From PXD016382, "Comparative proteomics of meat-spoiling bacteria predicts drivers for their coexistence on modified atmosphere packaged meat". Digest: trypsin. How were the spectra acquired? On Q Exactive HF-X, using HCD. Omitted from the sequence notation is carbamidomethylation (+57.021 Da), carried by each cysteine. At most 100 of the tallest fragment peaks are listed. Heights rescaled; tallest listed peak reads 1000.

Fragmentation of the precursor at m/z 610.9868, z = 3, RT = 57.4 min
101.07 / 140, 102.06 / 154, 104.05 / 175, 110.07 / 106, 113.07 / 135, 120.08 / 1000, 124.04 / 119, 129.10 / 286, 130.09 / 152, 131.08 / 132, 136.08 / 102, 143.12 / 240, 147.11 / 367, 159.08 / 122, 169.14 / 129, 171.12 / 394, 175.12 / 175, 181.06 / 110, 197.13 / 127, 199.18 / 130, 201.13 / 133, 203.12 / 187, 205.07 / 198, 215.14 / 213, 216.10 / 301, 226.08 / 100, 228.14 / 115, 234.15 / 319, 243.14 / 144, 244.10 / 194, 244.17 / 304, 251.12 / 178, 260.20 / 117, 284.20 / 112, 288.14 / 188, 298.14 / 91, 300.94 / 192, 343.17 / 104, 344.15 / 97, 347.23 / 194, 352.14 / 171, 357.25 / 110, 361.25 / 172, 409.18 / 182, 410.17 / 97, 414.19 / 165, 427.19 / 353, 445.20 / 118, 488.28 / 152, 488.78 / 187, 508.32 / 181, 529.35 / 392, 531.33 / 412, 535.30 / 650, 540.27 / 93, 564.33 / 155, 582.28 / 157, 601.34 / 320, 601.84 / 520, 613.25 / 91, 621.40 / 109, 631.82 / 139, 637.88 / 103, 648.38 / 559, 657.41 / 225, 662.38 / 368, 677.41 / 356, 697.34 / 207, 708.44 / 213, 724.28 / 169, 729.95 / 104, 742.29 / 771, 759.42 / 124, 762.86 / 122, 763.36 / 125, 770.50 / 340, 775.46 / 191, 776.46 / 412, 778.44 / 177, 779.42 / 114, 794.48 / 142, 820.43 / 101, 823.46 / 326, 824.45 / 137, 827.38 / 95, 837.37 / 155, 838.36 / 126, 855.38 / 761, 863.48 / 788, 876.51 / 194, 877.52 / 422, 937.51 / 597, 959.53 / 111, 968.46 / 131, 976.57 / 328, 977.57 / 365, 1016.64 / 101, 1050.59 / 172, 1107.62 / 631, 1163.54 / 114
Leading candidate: ETHMNELISQLGMLSK - fairly confident
Elemental formula: C77H131N21O26S2
Calculated mass: 1829.9016 Da
Error: +20.2 ppm
Share of listed intensity explained: 32%
Cleavages seen: 9 of 15
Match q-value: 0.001
Observed mass: 1829.939 Da
Residues whose order the peaks leave open: E1-N5, S9-Q10, G12-M13
What each peak is: y8 = 863.48 | b6 = 742.29 | b7 = 855.38 | y5 = 535.30 | y6 = 648.38 | y1 = 147.11 | y9 iso1 = 977.57 | y9 = 976.57 | y11-NH3++ = 601.34 | y2 = 234.15 | y1-H2O = 129.10 | y3 = 347.23 | Imm-M = 104.05 | b6-H2O = 724.28 | b7-H2O = 837.37 | a1 = 102.06 | y1-NH3 = 130.09 | Imm-Q = 101.07 | b8 = 968.46 | b7-NH3 = 838.36 | y7-NH3 = 759.42 | y9-NH3 = 959.53 | Imm-H = 110.07 | a7 = 827.38 | b5 = 613.25
Likely interfering peptide: IGLNDSIFTIK (2+), giving b2 = 171.12 | y2 = 260.20 | b3 = 284.20 | y4 = 508.32 | y5 = 621.40 | y7 = 823.46 | y8 = 937.51 | y9 = 1050.59 | y10 = 1107.62